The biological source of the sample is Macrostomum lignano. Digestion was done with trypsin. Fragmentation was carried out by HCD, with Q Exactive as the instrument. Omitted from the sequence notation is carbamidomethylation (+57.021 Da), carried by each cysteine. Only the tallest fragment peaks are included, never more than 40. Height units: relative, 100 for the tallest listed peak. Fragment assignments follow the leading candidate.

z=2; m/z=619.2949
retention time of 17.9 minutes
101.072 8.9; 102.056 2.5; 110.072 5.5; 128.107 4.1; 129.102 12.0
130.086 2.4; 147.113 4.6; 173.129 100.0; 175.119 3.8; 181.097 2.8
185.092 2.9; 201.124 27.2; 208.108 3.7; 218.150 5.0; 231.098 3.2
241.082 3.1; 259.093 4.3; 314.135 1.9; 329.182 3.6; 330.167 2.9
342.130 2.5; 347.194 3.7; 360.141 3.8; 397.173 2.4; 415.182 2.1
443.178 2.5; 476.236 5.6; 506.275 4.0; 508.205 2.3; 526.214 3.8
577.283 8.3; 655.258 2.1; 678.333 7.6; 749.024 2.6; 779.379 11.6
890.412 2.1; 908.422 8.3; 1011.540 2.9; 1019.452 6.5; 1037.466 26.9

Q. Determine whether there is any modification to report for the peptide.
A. No, none.

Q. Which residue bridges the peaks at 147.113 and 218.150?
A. The separation is 71.037, consistent with alanine (A) at residue mass 71.037.

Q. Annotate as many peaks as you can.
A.
* 147.113 = y1
* 218.150 = y2
* 347.194 = y3
* 476.236 = y4
* 577.283 = y5
* 678.333 = y6
* 779.379 = y7
* 908.422 = y8
* 1037.466 = y9
* 201.124 = b2
* 330.167 = b3
* 129.102 = y1-H2O
* 130.086 = y1-NH3
* 329.182 = y3-H2O
* 890.412 = y8-H2O
* 1019.452 = y9-H2O
* 173.129 = a2
* 231.098 = int(ET)
* 241.082 = int(EE-H2O)
* 259.093 = int(EE)
* 342.130 = int(EET-H2O)
* 360.141 = int(EET)
* 102.056 = immonium E

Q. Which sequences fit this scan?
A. TVEETTTEEAK
Confidence in the match: 0.99

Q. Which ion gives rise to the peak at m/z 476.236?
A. For m/z 476.236, the assignment is y4: the last 4 residues (EEAK), charge 1+.